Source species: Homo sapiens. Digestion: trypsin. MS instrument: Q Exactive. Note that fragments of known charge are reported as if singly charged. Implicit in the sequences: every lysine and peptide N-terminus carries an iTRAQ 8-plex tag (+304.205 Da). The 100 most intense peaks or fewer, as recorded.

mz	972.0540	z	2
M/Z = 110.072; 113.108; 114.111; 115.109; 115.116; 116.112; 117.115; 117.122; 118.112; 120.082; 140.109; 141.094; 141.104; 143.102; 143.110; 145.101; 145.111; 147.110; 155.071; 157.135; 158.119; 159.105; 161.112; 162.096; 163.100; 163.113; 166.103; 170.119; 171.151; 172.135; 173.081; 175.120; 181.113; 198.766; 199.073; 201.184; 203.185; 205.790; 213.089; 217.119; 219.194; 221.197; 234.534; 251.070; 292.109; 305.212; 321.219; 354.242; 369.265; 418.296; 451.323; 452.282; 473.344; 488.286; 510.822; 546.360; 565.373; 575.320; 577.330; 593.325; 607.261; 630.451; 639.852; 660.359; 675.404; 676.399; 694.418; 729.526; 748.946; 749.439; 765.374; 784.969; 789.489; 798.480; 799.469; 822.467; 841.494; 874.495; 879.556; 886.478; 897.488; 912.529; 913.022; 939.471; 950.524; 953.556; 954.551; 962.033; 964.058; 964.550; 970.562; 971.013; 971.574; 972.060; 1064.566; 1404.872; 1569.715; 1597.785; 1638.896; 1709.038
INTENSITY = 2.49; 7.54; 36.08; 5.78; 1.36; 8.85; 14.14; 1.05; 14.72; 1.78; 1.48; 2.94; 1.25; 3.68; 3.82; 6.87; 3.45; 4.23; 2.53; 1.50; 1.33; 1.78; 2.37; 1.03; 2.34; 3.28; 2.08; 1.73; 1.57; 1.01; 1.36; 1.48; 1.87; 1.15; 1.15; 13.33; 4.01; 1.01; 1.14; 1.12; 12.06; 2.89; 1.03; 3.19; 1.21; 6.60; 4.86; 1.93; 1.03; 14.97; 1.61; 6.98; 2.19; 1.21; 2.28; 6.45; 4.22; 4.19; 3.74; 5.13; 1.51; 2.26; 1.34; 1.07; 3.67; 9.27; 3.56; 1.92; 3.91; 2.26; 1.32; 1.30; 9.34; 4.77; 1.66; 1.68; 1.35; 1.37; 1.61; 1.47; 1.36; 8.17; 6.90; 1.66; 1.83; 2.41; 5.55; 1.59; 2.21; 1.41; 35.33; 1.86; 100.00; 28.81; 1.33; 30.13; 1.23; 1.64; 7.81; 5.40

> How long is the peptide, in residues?
11 residues.

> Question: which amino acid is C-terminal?
Threonine, i.e. T.

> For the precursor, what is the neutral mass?
1942.093 Da = 2 × (m/z − 1.00728).

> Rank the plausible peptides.
#1 FLEQQNKVLDT - 0.99

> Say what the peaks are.
879.556 y5, 452.282 b1, 565.373 b2, 694.418 b3, 822.467 b4, 950.524 b5, 1064.566 b6, 748.946 b7^2, 798.480 b8^2, 1709.038 b9, 912.529 b10^2, 488.286 y6-18^2, 676.399 b3-18, 789.489 b8-18^2, 113.108 reporter ion, 114.111 reporter ion, 115.109 reporter ion, 115.116 reporter ion, 116.112 reporter ion, 117.115 reporter ion, 117.122 reporter ion, 118.112 reporter ion

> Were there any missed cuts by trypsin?
The count is 1, after K7.

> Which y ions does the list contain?
y5.